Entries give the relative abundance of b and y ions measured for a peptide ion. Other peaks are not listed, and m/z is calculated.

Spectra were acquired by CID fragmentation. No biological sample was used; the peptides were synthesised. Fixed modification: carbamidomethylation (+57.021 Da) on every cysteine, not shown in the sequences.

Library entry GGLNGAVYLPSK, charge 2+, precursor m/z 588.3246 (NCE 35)
228.134 / 8 b3
234.145 / 5 y2
331.198 / 100 y3
342.177 / 10 b4
399.199 / 3 b5
444.282 / 51 y4
470.236 / 8 b6
474.761 / 4 y9²⁺
531.303 / 6 y10²⁺
559.814 / 1 y11²⁺
569.304 / 23 b7
607.345 / 81 y5
706.413 / 65 y6
732.367 / 23 b8
777.451 / 17 y7
834.472 / 34 y8
845.452 / 62 b9
942.504 / 2 b10
948.515 / 18 y9
1029.536 / 3 b11

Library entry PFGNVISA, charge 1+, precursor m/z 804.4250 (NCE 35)
245.128 / 2 b2
302.150 / 3 b3
416.193 / 21 b4
515.261 / 59 b5
560.304 / 2 y6
628.345 / 100 b6
707.372 / 1 y7
715.377 / 31 b7

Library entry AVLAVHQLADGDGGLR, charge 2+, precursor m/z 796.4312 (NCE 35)
284.197 / 11 b3
345.224 / 2 y3
355.234 / 17 b4
402.246 / 51 y4
416.756 / 2 b8²⁺
437.225 / 1 y9²⁺
454.302 / 10 b5
501.254 / 2 y10²⁺
517.273 / 5 y5
569.784 / 46 y11²⁺
574.294 / 69 y6
591.361 / 25 b6
619.318 / 11 y12²⁺
624.323 / 3 b13²⁺
654.836 / 33 y13²⁺
689.321 / 27 y7
709.375 / 6 b15²⁺
711.378 / 46 y14²⁺
719.420 / 33 b7
760.358 / 62 y8
832.504 / 33 b8
873.442 / 58 y9
903.541 / 18 b9
1001.501 / 54 y10
1018.568 / 63 b10
1075.589 / 5 b11
1138.560 / 100 y11
1190.616 / 41 b12
1237.628 / 23 y12
1247.638 / 4 b13
1304.659 / 2 b14
1308.666 / 8 y13
1417.743 / 6 b15

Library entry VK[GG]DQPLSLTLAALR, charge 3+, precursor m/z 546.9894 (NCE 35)
175.119 / 5 y1
215.642 / 2 y4²⁺
272.184 / 2 y5²⁺
288.203 / 16 y2
322.708 / 4 y6²⁺
342.214 / 22 b2
359.240 / 49 y3
379.250 / 4 y7²⁺
398.222 / 29 b6²⁺
422.766 / 4 y8²⁺
430.277 / 100 y4
441.738 / 23 b7²⁺
457.241 / 3 b3
498.280 / 20 b8²⁺
527.835 / 6 y10²⁺
548.803 / 2 b9²⁺
585.299 / 31 b4
591.864 / 5 y11²⁺
605.346 / 53 b10²⁺
640.864 / 42 b11²⁺
644.409 / 48 y6
676.383 / 16 b12²⁺
682.352 / 4 b5
732.925 / 7 b13²⁺
757.493 / 10 y7
795.436 / 11 b6
844.525 / 29 y8
882.468 / 6 b7
995.552 / 3 b8

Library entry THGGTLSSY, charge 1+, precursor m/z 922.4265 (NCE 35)
296.135 / 4 b3
353.157 / 8 b4
454.204 / 19 b5
469.229 / 8 y4
567.289 / 88 b6
570.277 / 4 y5
654.321 / 65 b7
684.320 / 44 y7
741.353 / 100 b8
821.379 / 19 y8

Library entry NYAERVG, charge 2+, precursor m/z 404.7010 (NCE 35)
175.108 / 1 y2
278.114 / 45 b2
331.209 / 4 y3
347.680 / 6 y6²⁺
349.151 / 10 b3
367.185 / 8 b6²⁺
460.251 / 18 y4
478.193 / 2 b4
531.289 / 100 y5
634.294 / 2 b5
694.352 / 1 y6

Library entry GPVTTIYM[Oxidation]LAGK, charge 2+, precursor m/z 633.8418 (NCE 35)
204.134 / 14 y2
254.150 / 10 b3
275.171 / 8 y3
349.681 / 7 y6²⁺
355.198 / 16 b4
388.255 / 16 y4
456.245 / 9 b5
507.270 / 3 y9²⁺
535.291 / 16 y5
556.805 / 5 y10²⁺
569.329 / 31 b6
605.331 / 27 y11²⁺
698.354 / 100 y6
732.393 / 6 b7
811.438 / 47 y7
879.428 / 9 b8
912.486 / 56 y8
992.512 / 9 b9
1013.534 / 66 y9
1063.549 / 44 b10
1112.602 / 8 y10
1120.571 / 7 b11

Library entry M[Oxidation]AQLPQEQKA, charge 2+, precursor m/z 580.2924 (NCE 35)
218.150 / 12 y2
219.080 / 13 b2
346.208 / 7 y3
347.138 / 43 b3
350.685 / 4 y6²⁺
407.227 / 1 y7²⁺
460.222 / 64 b4
475.251 / 11 y4
535.769 / 10 b9²⁺
557.275 / 5 b5
603.310 / 1 y5
685.334 / 7 b6
700.362 / 100 y6
813.446 / 38 y7
814.376 / 21 b7
941.505 / 17 y8
942.435 / 28 b8
1012.542 / 2 y9

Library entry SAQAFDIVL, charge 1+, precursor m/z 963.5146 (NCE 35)
358.172 / 1 b4
505.241 / 6 b5
606.350 / 4 y5
620.267 / 12 b6
677.387 / 2 y6
733.352 / 80 b7
805.445 / 4 y7
832.420 / 100 b8